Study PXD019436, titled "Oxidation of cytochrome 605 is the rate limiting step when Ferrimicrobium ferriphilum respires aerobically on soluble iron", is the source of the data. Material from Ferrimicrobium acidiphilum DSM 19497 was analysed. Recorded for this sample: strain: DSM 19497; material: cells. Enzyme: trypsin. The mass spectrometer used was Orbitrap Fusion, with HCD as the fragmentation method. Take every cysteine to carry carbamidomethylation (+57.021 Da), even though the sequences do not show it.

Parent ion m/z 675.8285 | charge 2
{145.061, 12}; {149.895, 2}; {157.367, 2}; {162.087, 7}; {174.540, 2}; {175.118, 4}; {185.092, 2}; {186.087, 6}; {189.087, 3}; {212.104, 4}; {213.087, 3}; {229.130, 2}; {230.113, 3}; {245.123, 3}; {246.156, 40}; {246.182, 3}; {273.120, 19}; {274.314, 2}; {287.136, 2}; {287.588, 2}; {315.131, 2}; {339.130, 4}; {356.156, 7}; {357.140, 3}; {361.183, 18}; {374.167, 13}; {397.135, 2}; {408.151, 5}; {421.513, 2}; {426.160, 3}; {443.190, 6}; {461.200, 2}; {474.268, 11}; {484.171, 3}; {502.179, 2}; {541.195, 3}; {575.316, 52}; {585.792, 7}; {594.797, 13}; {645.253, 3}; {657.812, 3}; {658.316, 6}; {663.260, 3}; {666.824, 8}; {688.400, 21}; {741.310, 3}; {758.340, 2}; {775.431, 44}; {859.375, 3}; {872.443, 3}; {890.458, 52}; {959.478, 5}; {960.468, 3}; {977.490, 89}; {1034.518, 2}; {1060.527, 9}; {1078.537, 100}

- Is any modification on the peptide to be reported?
  The answer is no.

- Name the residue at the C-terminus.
  Arginine, i.e. R.

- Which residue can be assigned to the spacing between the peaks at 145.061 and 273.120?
  Measured gap 128.059 versus residue mass 128.059: a match to glutamine (Q).

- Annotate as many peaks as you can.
  175.12 (y1 +R) | 246.16 (y2 +A) | 361.18 (y3 +D) | 474.27 (y4 +I) | 575.32 (y5 +T) | 688.40 (y6 +I) | 775.43 (y7 +S) | 890.46 (y8 +D) | 977.49 (y9 +S) | 1078.54 (y10 +T) | 145.06 (b2 +SG) | 273.12 (b3 +Q) | 374.17 (b4 +T) | 461.20 (b5 +S) | 663.26 (b7 +DS) | 229.13 (y2-NH3) | 872.44 (y8-H2O) | 959.48 (y9-H2O) | 960.47 (y9-NH3) | 1060.53 (y10-H2O) | 594.80 (y11-H2O 2+) | 356.16 (b4-H2O) | 357.14 (b4-NH3) | 443.19 (b5-H2O) | 645.25 (b7-H2O) | 859.38 (b9-H2O) | 245.12 (a3) | 666.82 (prec-H2O 2+) | 186.09 (internal-GQ) | 189.09 (internal-TS) | 212.10 (internal-QT-H2O) | 230.11 (internal-QT) | 287.14 (internal-GQT)

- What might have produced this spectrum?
  SGQTSDSITIDAR
Certainty: 0.99